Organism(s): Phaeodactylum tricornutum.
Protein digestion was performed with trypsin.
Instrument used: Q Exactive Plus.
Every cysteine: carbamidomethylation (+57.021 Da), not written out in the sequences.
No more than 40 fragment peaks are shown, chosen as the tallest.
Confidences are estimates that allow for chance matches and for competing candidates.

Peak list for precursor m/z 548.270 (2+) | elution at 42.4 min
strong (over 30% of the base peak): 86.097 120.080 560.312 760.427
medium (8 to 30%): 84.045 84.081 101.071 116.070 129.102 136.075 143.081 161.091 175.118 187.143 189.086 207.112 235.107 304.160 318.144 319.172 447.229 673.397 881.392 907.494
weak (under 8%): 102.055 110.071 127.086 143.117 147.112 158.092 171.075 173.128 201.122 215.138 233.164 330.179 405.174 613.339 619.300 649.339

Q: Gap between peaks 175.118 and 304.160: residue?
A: Between the peaks lies a gap of 129.042, matching glutamate (E), for which the residue mass is 129.043.

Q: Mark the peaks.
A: imm(E-H2O) (84.05), imm(L/I) (86.10), imm(E) (102.06), imm(F) (120.08), y1-NH3 (158.09), y1 (175.12), a2 (187.14), b2 (215.14), y2 (304.16), y5 (619.30), y7 (881.39)

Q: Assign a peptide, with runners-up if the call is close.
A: TLFDTVDER 0.99
Looks chimeric with: TSFSLLQGSR (2+), giving b2 (189.09), y3 (319.17), y4 (447.23), y5 (560.31), y6 (673.40), y7 (760.43), y8 (907.49)